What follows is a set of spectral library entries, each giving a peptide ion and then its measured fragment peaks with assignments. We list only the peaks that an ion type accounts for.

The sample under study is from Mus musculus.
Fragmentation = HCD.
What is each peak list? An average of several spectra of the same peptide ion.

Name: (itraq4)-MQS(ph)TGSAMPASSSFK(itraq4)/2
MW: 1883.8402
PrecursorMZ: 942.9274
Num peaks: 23
145.109 60 tag ion
248.156 16 a1
276.151 23 b1
291.216 42 y1
404.209 21 b2
438.284 25 y2
473.231 25 b3-H3PO4
525.317 16 y3
574.277 8 b4-H3PO4
612.350 14 y4
699.381 20 y5
718.332 7 b6-H3PO4
789.370 23 b7-H3PO4
849.465 7 y7-H2O
867.471 100 y7
893.941 87 precursor-H3PO4++
920.407 27 b8-H3PO4
998.511 24 y8
1069.555 9 y9
1156.579 6 y10
1213.605 13 y11
1314.651 7 y12
1383.669 9 y13-H3PO4
Estimated confidence: 0.98

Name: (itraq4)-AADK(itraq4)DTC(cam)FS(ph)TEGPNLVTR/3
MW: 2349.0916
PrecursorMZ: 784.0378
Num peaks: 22
276.163 1 y2
375.235 1 y3
395.219 6 b5++
402.209 3 b3
525.755 3 b7++
599.289 4 b8++
633.803 5 b9-H3PO4++
684.331 1 b10-H3PO4++
684.832 2 b10-H3PO4++ isotope
699.412 2 y6
748.851 3 b11-H3PO4++
751.377 100 precursor-H3PO4+++
756.437 6 y7
778.041 3 precursor-H2O+++
778.361 4 precursor-NH3+++
797.834 2 b11++
885.469 2 y8
925.962 2 y15-H3PO4++
926.460 2 y15-H3PO4++ isotope
986.530 1 y9
1018.994 1 y17-H3PO4++
1202.610 1 y11-H3PO4
Estimated confidence: 0.98